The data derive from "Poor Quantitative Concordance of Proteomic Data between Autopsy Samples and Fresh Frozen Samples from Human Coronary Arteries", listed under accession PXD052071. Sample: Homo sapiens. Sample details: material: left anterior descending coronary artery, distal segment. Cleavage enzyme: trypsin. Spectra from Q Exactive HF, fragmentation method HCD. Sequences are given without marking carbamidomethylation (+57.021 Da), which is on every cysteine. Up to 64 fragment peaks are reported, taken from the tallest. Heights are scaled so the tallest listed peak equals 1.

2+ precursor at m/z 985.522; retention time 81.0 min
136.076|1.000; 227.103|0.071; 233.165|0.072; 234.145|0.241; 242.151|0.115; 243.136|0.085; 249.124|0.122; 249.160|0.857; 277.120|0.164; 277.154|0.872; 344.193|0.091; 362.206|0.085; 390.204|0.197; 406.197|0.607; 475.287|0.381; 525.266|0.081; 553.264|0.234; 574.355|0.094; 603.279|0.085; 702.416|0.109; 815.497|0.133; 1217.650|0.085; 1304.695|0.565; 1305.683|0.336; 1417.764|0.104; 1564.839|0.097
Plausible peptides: {"YLEFISECIIQVLQSK": "99%"}
PTMs: only the fixed ones | Calculated monoisotopic mass: 1969.0231 Da | Share of listed intensity explained: 91% | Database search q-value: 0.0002 | Residues whose order the peaks leave open: Y1-L2, E7-I9, S15-K16
Ion assignments:
- imm(Y), 136.076
- y2, 234.145
- int(IQ), 242.151
- int(LE), 243.136
- int(EF-CO), 249.124
- a2, 249.160
- int(EF), 277.120
- b2, 277.154
- y3-H2O, 344.193
- y3, 362.206
- int(LEF), 390.204
- b3, 406.197
- y4, 475.287
- b4, 553.264
- y5, 574.355
- y6, 702.416
- y7, 815.497
- y10, 1217.650
- y11, 1304.695
- y12, 1417.764
- y13, 1564.839